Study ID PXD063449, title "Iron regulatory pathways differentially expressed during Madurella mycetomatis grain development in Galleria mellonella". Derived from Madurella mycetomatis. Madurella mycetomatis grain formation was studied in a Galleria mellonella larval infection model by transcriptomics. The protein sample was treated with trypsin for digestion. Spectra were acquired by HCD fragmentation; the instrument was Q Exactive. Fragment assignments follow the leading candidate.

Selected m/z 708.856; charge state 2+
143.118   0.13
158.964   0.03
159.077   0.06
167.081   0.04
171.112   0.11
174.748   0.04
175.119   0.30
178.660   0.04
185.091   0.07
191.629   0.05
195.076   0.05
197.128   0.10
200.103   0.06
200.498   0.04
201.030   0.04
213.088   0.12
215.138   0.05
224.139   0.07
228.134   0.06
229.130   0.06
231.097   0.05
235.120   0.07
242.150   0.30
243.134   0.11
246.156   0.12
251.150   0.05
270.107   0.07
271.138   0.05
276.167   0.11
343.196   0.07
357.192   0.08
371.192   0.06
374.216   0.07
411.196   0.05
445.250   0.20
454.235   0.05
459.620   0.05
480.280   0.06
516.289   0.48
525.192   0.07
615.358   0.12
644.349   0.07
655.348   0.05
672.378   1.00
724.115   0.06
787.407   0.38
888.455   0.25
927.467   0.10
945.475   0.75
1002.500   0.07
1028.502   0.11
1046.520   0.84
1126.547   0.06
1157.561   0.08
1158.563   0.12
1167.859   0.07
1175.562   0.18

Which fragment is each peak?
y1 at 175.119, y2 at 246.156, y3 at 374.216, y4 at 445.250, y5 at 516.289, y6 at 615.358, y7 at 672.378, y8 at 787.407, y9 at 888.455, y10 at 945.475, y11 at 1046.520, y12 at 1175.562, b3 at 242.150, b4 at 371.192, y2-NH3 at 229.130, y3-NH3 at 357.192, y7-NH3 at 655.348, y10-H2O at 927.467, y11-H2O at 1028.502, y12-H2O at 1157.561, b3-H2O at 224.139, a4 at 343.196, GL-CO internal at 143.118, TG internal at 159.077, GL internal at 171.112, AQ internal at 200.103, ET-H2O internal at 213.088, LE-CO internal at 215.138, GVA internal at 228.134, ET internal at 231.097, LE internal at 243.134, AAQ internal at 271.138, y12-H2O iso1 at 1158.563

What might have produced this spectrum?
AGLETGTDGVAAQAR (99%)

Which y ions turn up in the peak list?
y1, y2, y3, y4, y5, y6, y7, y8, y9, y10, y11 and y12.

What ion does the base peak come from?
What appears at m/z 672.378 is y7, namely the last 7 residues (GVAAQAR), charge 1+.